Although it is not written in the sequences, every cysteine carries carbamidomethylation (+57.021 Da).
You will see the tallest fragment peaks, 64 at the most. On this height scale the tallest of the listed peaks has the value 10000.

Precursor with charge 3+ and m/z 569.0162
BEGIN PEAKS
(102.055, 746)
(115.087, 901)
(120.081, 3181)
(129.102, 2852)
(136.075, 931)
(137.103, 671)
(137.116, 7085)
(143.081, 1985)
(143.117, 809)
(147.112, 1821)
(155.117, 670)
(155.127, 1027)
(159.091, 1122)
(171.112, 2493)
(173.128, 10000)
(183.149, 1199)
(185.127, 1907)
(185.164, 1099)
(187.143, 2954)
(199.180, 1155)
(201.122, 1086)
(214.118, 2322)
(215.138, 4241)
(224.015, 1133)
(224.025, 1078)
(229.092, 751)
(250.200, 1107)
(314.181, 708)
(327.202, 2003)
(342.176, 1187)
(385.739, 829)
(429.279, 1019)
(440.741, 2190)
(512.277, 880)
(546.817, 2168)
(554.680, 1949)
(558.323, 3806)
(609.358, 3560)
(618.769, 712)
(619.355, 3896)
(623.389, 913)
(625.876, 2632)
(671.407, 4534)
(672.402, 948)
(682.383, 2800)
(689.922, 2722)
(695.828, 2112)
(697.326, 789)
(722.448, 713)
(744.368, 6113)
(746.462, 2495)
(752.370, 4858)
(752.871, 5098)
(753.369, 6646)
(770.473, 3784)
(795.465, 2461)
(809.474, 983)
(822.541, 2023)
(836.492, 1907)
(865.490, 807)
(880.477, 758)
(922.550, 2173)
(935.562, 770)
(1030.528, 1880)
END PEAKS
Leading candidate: (carb)-GLLKPGLNVVLEGPKK, probability 0.99
Mods: carbamylation on the N-terminus | Mass error: -1.8 ppm | Matched intensity: 25% | Protein's organism: Homo sapiens
Identified fragments: {"imm(E)": 102.055, "y1-H2O": 129.102, "y1": 147.112, "b2": 214.118, "b3": 327.202, "y7++": 385.739, "y4": 429.279, "y5": 558.323, "y12++": 625.876, "y6": 671.407, "y13++": 689.922, "b7": 722.448, "y14++": 746.462, "y7": 770.473, "b8": 836.492, "b9": 935.562}

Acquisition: Sample origin: Homo sapiens. Sample details: material: cells; strain: 143B.TK- and its rho0 derivative (mixed); method: SILAC labelling, Q Exactive; silac mix: rho0 cells versus parental 143B.TK- cells; fraction: pH 11. Proteolysis was carried out with trypsin. The peptide ions were fragmented by HCD.